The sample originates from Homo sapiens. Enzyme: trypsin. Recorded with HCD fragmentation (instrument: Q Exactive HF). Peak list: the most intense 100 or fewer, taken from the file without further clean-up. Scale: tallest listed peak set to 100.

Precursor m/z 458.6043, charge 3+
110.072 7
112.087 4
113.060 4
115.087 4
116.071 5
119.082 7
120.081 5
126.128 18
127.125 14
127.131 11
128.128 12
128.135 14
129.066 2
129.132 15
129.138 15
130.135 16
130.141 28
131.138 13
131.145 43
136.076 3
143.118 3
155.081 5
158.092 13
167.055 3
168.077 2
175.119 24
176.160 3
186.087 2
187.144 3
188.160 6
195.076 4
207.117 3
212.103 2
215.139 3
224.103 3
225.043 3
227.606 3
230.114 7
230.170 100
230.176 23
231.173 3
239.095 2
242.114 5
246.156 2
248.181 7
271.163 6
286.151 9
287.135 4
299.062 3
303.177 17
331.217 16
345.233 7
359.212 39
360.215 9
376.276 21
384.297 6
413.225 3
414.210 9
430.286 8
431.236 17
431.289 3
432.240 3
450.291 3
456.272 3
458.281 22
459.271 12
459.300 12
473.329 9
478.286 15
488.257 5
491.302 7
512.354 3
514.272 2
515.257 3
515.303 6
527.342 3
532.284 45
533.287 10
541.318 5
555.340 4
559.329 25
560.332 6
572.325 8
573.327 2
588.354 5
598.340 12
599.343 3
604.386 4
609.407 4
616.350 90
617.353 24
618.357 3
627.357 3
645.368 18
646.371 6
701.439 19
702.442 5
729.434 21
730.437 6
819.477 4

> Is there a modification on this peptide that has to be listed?
Yes; a TMT 6/10/11-plex tag on the N-terminus.

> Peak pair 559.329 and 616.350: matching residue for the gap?
The observed gap, 57.021, agrees with the residue mass of glycine (G), 57.021.

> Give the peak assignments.
175.119 y1 +R | 246.156 y2 +A | 303.177 y3 +G | 431.236 y4 +Q | 532.284 y5 +T | 645.368 y6 +I | 359.212 b1 +(+229.16)-E | 559.329 b3 +VT | 616.350 b4 +G | 729.434 b5 +I | 158.092 y1-17 | 286.151 y3-17 | 413.225 y4-18 | 414.210 y4-17 | 514.272 y5-18 | 515.257 y5-17 | 627.357 y6-18 | 541.318 b3-18 | 598.340 b4-18 | 331.217 a1 | 430.286 a2 | 588.354 a4 | 701.439 a5 | 129.066 internal-GA | 186.087 internal-QG | 187.144 internal-IT-28 | 212.103 internal-TQ-18 | 215.139 internal-IT | 230.114 internal-TQ | 287.135 internal-TQG | 112.087 immonium R-17 | 230.170 intact tag | 126.128 tag reporter | 127.125 tag reporter | 127.131 tag reporter | 128.128 tag reporter | 128.135 tag reporter | 129.132 tag reporter | 129.138 tag reporter | 130.135 tag reporter | 130.141 tag reporter | 131.138 tag reporter | 131.145 tag reporter | 231.173 intact tag iso1 | 360.215 b1 iso1 | 431.289 a2 iso1 | 432.240 y4 iso1 | 533.287 y5 iso1 | 560.332 b3 iso1 | 599.343 b4-18 iso1 | 617.353 b4 iso1 | 618.357 b4 iso2 | 646.371 y6 iso1 | 702.442 a5 iso1 | 730.437 b5 iso1

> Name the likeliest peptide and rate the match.
1. (+229.16)-EVTGIITQGAR | 99%

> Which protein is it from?
Lactadherin (MFGE8, Q08431), residues 298 to 308.